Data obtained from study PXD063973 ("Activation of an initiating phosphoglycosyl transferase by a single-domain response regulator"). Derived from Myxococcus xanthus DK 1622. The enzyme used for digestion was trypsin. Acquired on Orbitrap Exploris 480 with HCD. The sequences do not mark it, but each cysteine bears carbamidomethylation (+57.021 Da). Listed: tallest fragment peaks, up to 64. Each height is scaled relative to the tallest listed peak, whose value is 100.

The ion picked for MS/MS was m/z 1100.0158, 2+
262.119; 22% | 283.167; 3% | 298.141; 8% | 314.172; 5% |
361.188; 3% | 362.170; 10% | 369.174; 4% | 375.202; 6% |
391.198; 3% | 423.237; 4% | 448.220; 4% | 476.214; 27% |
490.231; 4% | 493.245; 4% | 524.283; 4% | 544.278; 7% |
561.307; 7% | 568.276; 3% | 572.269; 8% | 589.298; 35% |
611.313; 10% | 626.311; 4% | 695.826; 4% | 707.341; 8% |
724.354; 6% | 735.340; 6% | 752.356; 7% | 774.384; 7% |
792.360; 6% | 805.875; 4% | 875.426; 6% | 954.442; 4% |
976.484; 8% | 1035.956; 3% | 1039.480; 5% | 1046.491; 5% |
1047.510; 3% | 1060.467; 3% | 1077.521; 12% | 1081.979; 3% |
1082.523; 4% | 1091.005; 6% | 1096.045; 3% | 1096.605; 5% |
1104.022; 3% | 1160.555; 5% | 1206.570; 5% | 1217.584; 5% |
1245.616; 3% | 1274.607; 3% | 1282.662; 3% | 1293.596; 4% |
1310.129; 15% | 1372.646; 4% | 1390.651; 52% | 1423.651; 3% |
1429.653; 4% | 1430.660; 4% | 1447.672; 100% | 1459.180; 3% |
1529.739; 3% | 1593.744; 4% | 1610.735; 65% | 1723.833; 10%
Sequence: DVFNLYGPSETTTYSTFTR, 0.99
Elemental formula: C99H143N23O34
Mass error: +0.1 ppm
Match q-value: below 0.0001
Protein match: Non-ribosomal peptide synthase MxaA (MXAN_4525, Q1D3T0)
Protein positions: 815-833
Organism: Myxococcus xanthus
Precursor neutral mass: 2198.017 Da
Order taken from the database: D1-F3, F17-R19
Fragment matches:
ion	m/z
internal FN	262.12
internal VFN	361.19
b3	362.17
internal FNL	375.20
internal NLY	391.20
y3	423.24
a4	448.22
b4	476.21
y4	524.28
a5	561.31
b5-NH3	572.27
b5	589.30
y5	611.31
y12 2+	695.83
b6-NH3	735.34
b6	752.36
y6	774.38
b7-NH3	792.36
y14 2+	805.88
y7	875.43
y8	976.48
y9	1077.52
precursor-H2O 2+	1091.01
y10	1206.57
y11	1293.60
y12-H2O	1372.65
y12	1390.65
y13-H2O	1429.65
y13-NH3	1430.66
y13	1447.67
y14	1610.74
y15	1723.83